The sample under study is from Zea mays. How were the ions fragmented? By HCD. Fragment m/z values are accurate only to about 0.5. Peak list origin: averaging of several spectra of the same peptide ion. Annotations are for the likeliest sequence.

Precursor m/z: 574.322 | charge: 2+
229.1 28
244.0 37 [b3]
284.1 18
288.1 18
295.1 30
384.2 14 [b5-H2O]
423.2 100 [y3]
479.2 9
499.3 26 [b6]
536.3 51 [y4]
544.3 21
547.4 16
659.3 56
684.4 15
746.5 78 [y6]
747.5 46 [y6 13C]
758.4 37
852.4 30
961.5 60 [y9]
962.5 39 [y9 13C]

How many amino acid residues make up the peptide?
It has 11 residues.

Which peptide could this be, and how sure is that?
ADGTGPLIYLK (99%)